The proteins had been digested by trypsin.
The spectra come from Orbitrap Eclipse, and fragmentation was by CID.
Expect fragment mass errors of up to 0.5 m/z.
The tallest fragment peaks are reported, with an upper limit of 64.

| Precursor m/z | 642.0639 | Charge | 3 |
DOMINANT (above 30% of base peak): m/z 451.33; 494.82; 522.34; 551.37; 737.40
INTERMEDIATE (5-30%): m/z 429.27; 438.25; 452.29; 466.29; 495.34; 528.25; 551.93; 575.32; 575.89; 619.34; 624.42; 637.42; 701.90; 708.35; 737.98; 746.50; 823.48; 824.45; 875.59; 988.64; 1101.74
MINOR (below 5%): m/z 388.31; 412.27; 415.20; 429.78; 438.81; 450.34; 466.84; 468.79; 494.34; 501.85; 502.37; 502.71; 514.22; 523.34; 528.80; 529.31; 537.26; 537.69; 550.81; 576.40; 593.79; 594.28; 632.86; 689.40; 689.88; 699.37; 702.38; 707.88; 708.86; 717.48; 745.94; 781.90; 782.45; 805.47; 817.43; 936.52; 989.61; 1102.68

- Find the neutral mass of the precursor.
  Computed: 1923.170 Da. Method: (m/z − 1.00728) × 3.

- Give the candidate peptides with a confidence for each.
  #1 (tmtpro)-VTVLSALLWDAK(tmtpro) (confident)

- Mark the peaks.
  429.27 (b_6-H2O++) | 438.25 (b_6++) | 451.33 (y_1) | 452.29 (y_1 isotope) | 494.82 (b_7++) | 522.34 (y_2) | 523.34 (y_2 isotope) | 551.37 (b_8++) | 619.34 (y_3-H2O) | 637.42 (y_3) | 717.48 (b_4) | 737.40 (b_11++) | 805.47 (y_4-H2O) | 823.48 (y_4) | 824.45 (y_4 isotope) | 875.59 (b_6) | 936.52 (y_5) | 988.64 (b_7) | 989.61 (b_7 isotope) | 1101.74 (b_8)